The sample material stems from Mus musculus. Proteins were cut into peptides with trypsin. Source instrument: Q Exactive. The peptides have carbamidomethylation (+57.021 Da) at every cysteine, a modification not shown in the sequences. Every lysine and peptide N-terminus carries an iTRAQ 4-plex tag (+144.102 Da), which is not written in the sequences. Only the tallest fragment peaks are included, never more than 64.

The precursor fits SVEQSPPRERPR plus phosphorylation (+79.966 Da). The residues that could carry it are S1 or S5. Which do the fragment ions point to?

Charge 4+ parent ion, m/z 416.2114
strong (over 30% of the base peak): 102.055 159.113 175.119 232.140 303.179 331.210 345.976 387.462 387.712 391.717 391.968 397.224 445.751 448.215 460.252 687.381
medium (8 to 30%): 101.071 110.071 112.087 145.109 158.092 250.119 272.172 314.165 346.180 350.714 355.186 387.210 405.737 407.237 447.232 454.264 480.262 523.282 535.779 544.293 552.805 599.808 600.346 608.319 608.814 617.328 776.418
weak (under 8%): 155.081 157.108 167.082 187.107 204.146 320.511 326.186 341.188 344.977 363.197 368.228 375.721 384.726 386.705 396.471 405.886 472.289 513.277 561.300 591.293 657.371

There is a fit between b1 at 232.140, b2 at 331.210 and b3 at 460.252 and S5, and none between b1 at 232.140, b2 at 331.210 and b3 at 460.252 and S1. Modification site S5, peptide SVEQS[Phospho]PPRERPR.

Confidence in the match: 99%
Fragment matches:
101.071	Imm-Q
102.055	Imm-E
112.087	Imm-R-NH3
145.109	whole tag
157.108	y1-H2O
158.092	y1-NH3
175.119	y1
204.146	a1
232.140	b1
272.172	y2
303.179	y7+++
331.210	b2
391.717	precursor-H3PO4++++
391.968	precursor-H3PO4++++ 13C
397.224	y6-NH3++
405.737	y6++
445.751	y7-NH3++
454.264	y7++
460.252	b3
552.805	y9-H3PO4++
617.328	y10-H3PO4++